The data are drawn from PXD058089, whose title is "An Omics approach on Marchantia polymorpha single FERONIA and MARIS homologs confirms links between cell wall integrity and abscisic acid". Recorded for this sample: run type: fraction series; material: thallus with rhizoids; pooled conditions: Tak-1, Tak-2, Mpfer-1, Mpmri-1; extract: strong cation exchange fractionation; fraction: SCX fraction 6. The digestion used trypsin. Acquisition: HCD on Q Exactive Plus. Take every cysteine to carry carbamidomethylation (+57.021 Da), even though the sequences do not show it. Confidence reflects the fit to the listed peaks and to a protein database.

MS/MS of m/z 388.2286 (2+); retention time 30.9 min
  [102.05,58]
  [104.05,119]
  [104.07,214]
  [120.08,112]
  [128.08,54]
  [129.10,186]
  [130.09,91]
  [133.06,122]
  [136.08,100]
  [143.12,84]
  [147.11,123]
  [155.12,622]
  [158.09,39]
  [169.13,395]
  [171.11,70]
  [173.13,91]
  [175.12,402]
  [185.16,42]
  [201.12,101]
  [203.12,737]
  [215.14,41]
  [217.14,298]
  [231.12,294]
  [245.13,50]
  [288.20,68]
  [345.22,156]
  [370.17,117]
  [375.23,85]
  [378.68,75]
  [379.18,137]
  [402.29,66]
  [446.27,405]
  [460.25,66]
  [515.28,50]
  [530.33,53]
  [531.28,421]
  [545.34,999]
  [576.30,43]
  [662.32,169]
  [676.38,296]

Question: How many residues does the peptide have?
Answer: A total of 7 residues.

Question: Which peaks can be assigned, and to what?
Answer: 175.12 y1 +R | 375.23 y3 +TV | 446.27 y4 +A | 545.34 y5 +V | 676.38 y6 +M | 231.12 b2 +VM | 158.09 y1-NH3 | 203.12 a2 | 143.12 int VA-CO | 171.11 int VA | 173.13 int TV-CO | 201.12 int TV | 104.05 Imm-M

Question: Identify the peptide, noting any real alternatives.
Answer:
#1 VMVATVR (0.99)

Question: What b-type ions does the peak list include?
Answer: b2.

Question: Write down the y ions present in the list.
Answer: y1, y3, y4, y5 and y6.